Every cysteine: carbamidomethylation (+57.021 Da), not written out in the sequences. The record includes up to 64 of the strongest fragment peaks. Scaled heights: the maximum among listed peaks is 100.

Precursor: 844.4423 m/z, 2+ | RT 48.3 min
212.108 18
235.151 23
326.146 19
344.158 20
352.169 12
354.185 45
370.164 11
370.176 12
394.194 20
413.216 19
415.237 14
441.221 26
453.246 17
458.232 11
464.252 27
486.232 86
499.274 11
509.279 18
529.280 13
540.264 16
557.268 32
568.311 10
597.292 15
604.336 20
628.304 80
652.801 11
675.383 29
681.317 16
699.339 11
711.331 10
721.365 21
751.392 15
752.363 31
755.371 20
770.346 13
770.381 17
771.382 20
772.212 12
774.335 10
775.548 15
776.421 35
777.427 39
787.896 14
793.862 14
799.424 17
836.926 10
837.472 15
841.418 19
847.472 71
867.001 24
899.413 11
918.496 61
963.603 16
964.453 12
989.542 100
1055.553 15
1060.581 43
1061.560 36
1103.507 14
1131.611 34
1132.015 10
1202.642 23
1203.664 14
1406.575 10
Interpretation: AAGGSAAAAAAAATALSSAAR - high, 99%
Elemental formula: C68H118N24O26 | Bonds covered: 10 of 20 | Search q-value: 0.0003 | Protein: TIR domain-containing protein (CHLRE_06g278186v5, A0A2K3DP27)
Assigned peaks: 326.15 [b5-H2O] | 344.16 [b5] | 486.23 [b7] | 557.27 [b8] | 604.34 [y6] | 628.30 [b9] | 675.38 [y7] | 699.34 [b10] | 752.36 [b11-H2O] | 770.38 [b11] | 776.42 [y8] | 841.42 [b12] | 847.47 [y9] | 918.50 [y10] | 989.54 [y11] | 1060.58 [y12] | 1131.61 [y13] | 1202.64 [y14]

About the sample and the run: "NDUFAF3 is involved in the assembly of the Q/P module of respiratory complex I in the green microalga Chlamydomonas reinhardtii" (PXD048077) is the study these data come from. In terms of species, the sample is from Chlamydomonas reinhardtii. Recorded for this sample: material: purified mitochondria; extract: immunoprecipitation eluate. The protease used was trypsin. The instrument in this experiment was Q Exactive.